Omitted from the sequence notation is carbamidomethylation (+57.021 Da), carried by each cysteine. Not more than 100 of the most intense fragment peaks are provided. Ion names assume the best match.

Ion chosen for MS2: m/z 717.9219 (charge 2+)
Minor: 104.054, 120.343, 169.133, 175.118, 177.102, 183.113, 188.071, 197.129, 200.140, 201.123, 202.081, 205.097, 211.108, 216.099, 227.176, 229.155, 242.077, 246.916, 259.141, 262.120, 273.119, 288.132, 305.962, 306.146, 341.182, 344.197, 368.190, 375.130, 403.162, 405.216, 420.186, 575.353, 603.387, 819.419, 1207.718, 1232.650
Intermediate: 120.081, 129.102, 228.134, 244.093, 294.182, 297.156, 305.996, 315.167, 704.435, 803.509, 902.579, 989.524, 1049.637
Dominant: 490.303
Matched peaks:
294.182 → y2
490.303 → y4
603.387 → y5
704.435 → y6
803.509 → y7
902.579 → y8
1049.637 → y9
1207.718 → y11
228.134 → b2
315.167 → b3
129.102 → y1-H2O
211.108 → b2-NH3
297.156 → b3-H2O
368.190 → b4-H2O
200.140 → a2
169.133 → int. PV-CO
183.113 → int. VT-H2O
197.129 → int. PV
201.123 → int. VT
202.081 → int. NS
273.119 → int. NSA
306.146 → int. SAF
344.197 → int. PVF
405.216 → int. SAFV
420.186 → int. NSAF
120.081 → imm. F
Proposed peptide: INSAFVVTLPVFK
Assignment confidence: almost certain
Modified residues: none; Chemical formula: C70H111N15O17; Theoretical neutral mass: 1433.8282 Da; Mass error: +0.7 ppm; Backbone bonds with an ion: 9 of 12; From protein: Tellurite associated resistance protein (CD630_16390, Q186J3); Organism: Clostridioides difficile; Observed mass: 1433.829 Da; Stretches of unproven order: I1-N2, P10-V11, F12-K13

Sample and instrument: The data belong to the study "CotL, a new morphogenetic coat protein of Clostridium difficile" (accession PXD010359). The sample material stems from Clostridioides difficile 630. Recorded for this sample: strain: 630; material: spores; extract: total spore proteins, urea 8 M. Digestion protease: trypsin. Spectra from Q Exactive HF, fragmentation method HCD.